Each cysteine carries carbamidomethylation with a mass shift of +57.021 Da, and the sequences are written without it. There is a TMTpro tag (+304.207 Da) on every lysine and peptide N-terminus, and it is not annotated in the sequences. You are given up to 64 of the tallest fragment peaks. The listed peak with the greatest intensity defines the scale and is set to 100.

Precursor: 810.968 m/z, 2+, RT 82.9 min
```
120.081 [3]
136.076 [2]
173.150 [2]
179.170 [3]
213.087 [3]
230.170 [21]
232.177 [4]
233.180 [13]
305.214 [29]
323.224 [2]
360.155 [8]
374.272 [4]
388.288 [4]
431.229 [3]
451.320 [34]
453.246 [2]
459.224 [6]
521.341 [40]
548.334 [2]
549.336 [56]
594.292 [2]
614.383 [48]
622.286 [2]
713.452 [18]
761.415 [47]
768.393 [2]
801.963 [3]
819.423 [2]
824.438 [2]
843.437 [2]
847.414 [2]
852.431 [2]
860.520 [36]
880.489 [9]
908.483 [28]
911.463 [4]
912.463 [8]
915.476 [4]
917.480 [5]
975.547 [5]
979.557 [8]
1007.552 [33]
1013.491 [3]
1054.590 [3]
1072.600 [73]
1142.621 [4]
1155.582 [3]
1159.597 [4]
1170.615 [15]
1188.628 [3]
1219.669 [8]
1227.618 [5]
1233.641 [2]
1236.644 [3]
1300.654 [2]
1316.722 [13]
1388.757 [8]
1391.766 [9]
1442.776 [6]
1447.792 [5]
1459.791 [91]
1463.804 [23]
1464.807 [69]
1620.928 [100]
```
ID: PFPDFVYK, very strong, 99%
Modified residues: only the fixed ones; Formula: C68[13C]14H119N11[15N]4O18; Bond coverage: 7 of 7; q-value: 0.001; Taxon: Rattus norvegicus; Measured neutral mass: 1619.921 Da; Order taken from the database: none
Identified fragments: 120.081 -> immonium F, 136.076 -> immonium Y, 213.087 -> int PD, 305.214 -> cleaved tag, 360.155 -> int FPD, 374.272 -> a1, 451.320 -> y1, 459.224 -> int PDFV, 521.341 -> a2, 549.336 -> b2, 614.383 -> y2, 622.286 -> int PDFVY, 713.452 -> y3, 761.415 -> b4, 801.963 -> precursor-H2O^2+, 860.520 -> y4, 880.489 -> a5, 908.483 -> b5, 975.547 -> y5, 979.557 -> a6, 1007.552 -> b6, 1054.590 -> y6-H2O, 1072.600 -> y6, 1142.621 -> a7, 1170.615 -> b7, 1219.669 -> y7, 1620.928 -> precursor

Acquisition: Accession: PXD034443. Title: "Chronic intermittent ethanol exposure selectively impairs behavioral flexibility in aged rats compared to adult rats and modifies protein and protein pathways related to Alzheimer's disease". The specimen is from Rattus norvegicus. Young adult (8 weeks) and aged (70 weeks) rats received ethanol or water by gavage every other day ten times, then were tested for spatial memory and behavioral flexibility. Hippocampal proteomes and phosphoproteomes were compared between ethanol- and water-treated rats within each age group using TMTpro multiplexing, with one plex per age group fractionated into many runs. Experimental condition: material: hippocampus; time: young adult (8 weeks old at start); tmt mix: ethanol gavage and water gavage rats; fraction: 14. Digestion: trypsin. Which instrument? Q Exactive HF.